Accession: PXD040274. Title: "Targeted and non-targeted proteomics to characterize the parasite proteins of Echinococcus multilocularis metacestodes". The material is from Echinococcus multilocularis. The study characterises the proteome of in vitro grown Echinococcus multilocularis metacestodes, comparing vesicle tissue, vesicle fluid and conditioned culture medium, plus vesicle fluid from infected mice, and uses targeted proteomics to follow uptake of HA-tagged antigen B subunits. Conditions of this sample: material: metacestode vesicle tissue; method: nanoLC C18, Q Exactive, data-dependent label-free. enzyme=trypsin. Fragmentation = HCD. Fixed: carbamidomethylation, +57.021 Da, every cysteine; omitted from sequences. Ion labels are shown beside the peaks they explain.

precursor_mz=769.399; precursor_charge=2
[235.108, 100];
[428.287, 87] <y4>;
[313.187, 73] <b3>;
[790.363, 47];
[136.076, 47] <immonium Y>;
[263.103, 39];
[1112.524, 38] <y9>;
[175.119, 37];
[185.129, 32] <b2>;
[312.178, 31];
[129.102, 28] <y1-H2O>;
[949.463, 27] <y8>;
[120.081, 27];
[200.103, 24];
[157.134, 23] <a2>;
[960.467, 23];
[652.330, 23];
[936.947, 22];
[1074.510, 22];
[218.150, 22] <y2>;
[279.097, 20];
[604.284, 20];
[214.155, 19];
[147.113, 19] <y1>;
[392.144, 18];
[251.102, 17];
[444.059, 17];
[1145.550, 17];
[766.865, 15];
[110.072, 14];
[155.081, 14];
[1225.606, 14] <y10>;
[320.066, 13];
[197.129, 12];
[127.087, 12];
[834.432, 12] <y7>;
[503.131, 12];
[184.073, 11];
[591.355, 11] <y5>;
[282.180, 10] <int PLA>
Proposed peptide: IAQIYDENYPLAK (confident)
Intensity explained: 41%
Cleavages seen: 9 of 12
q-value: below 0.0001
Source protein: Ubiquitin carboxyl-terminal hydrolase 7 (EmuJ_000875300, A0A068YCW6)
Position in protein: 1124-1136
Observed mass: 1536.783 Da
Apparently also in the isolation window: DFEANGIWYEHR [z=2] - 175.12 y1, 263.10 b2, 312.18 y2, 392.14 b3, 604.28 y4, 790.36 y5, 960.47 y7, 1074.51 y8, 1145.55 y9